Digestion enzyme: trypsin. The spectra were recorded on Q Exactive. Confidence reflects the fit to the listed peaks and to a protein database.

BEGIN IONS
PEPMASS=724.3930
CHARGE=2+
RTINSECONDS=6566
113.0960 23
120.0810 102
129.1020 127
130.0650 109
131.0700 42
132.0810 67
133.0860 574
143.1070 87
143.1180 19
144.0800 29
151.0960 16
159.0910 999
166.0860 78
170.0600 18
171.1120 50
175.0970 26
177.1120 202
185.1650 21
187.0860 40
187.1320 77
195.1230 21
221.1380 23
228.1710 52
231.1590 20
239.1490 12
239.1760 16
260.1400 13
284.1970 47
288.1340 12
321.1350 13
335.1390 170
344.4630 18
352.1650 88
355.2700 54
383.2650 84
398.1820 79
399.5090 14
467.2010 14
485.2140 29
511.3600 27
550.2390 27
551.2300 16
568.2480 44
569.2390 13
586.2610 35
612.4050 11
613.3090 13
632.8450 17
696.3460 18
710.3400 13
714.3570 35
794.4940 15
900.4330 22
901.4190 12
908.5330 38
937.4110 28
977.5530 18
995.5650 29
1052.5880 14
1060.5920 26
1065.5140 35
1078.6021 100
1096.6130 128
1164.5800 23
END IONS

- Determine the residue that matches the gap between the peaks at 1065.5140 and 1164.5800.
  A residue mass of 99.0684, that of valine (V), matches the observed gap of 99.0660.

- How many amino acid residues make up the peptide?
  It has 12 residues.

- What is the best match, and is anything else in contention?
  LGIVKPWNSTWF
Reliability: confident

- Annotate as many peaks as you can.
  166.0860 -> y(1) +F, 352.1650 -> y(2) +W, 937.4110 -> y(7), 1065.5140 -> y(8) +K, 1164.5800 -> y(9) +V, 171.1120 -> b(2) +LG, 284.1970 -> b(3) +I, 383.2650 -> b(4) +V, 511.3600 -> b(5) +K, 794.4940 -> b(7) +PW, 908.5330 -> b(8) +N, 995.5650 -> b(9) +S, 1096.6130 -> b(10) +T, 977.5530 -> b(9)-H2O, 1078.6021 -> b(10)-H2O, 632.8450 -> b(11)-H2O++, 143.1180 -> a(2), 355.2700 -> a(4), 228.1710 -> internal-VK, 260.1400 -> internal-TW-CO, 288.1340 -> internal-TW, 398.1820 -> internal-PWN, 485.2140 -> internal-PWNS, 586.2610 -> internal-PWNST, 120.0810 -> immonium F, 159.0910 -> immonium W

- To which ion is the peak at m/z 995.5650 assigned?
  The ion b(9) gives the peak at m/z 995.5650; it corresponds to the first 9 residues (LGIVKPWNS), charge 1+.

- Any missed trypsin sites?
  Count: 0.

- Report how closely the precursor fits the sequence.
  The calculated m/z equals 724.3903; accordingly, the error equals +3.8 ppm.

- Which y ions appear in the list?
  y1, y2, y7, y8 and y9.